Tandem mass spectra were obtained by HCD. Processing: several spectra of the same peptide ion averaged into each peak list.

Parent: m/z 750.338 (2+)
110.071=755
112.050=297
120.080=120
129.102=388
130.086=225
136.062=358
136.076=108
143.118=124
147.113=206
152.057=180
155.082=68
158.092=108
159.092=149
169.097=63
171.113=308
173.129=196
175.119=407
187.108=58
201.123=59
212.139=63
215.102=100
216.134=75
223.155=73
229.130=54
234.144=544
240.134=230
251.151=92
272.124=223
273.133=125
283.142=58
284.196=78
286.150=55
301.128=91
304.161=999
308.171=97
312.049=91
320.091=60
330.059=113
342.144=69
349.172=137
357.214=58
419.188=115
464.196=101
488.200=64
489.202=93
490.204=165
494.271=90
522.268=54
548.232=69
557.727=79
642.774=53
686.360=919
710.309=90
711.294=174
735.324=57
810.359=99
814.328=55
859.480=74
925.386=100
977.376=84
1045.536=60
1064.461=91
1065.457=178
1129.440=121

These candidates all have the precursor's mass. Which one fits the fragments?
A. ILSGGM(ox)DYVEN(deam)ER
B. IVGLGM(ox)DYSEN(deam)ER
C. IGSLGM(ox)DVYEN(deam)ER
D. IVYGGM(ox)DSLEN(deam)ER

Choice C (IGSLGM(ox)DVYEN(deam)ER). Matching the b and y ions to the spectrum gives 7 for A, 4 for B, 9 for C and 4 for D.

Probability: 99%
Peak annotations: 136.08 (Y immonium); 143.12 (a(2)); 158.09 (y(1)-NH3); 171.11 (b(2)); 175.12 (y(1)); 240.13 (b(3)-H2O); 286.15 (y(2)-H2O); 304.16 (y(2)); 320.09 (internal GM(ox)D); 419.19 (y(3)); 548.23 (y(4)); 711.29 (y(5)); 810.36 (y(6)); 925.39 (y(7)); 1065.46 (y(9)-CH4SO); 1129.44 (y(9))